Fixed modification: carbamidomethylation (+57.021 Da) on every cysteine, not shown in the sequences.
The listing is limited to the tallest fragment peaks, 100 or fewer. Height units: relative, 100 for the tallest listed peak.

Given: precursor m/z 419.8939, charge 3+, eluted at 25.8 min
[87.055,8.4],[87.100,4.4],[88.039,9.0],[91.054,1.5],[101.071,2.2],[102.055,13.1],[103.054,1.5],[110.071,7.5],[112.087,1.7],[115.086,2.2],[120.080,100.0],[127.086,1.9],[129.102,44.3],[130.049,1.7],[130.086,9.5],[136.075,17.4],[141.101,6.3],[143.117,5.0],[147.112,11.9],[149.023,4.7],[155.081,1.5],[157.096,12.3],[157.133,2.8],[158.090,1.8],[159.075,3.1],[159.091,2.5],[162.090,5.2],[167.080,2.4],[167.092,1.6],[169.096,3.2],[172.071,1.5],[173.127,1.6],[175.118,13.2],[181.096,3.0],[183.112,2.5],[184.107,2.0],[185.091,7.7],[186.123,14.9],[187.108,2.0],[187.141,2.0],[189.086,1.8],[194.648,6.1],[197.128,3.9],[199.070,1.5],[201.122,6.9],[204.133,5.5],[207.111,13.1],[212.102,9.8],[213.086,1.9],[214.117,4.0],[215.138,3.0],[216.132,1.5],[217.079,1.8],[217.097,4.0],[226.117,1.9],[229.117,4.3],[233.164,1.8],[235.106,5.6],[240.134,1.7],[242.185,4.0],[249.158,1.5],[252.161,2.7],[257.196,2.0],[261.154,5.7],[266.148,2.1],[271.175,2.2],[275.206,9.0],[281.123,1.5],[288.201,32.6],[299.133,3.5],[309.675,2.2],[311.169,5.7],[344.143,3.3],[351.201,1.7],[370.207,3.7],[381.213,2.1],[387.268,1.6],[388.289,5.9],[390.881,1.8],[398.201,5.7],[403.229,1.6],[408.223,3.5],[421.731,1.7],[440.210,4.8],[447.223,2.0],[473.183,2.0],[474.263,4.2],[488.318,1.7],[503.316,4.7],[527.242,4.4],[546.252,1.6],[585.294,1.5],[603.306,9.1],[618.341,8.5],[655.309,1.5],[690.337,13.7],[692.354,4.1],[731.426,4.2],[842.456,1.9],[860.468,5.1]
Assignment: SPNVEIDDLKK
How sure: high
PTMs: none | Formula: C54H92N14O20 | Calculated monoisotopic mass: 1256.6612 Da | Error: -1.1 ppm | Intensity explained: 32% | Protein match: Uncharacterized protein (PHATRDRAFT_bd1209, B7S3R8) | Location: 180-190 | Observed mass: 1256.660 Da
Annotation: 129.102 = y1-H2O; 102.055 = immonium E; 157.096 = a2; 147.112 = y1; 130.086 = y1-NH3; 275.206 = y2; 88.039 = immonium D; 618.341 = y5; 87.055 = immonium N; 185.091 = b2; 194.648 = y3++; 388.289 = y3; 398.201 = b4; 860.468 = y7; 503.316 = y4; 527.242 = b5; 731.426 = y6; 370.207 = a4; 299.133 = b3; 252.161 = y4++; 167.080 = b2-H2O; 309.675 = y5++; 257.196 = y2-H2O; 842.456 = y7-H2O; 390.881 = y10+++; 421.731 = y7-H2O++; 281.123 = b3-H2O

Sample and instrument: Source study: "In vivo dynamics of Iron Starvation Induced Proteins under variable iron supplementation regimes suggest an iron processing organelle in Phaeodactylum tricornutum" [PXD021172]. Derived from Phaeodactylum tricornutum. Conditions of this sample: material: cells. Digestion enzyme: trypsin. Note that the instrument was Q Exactive Plus.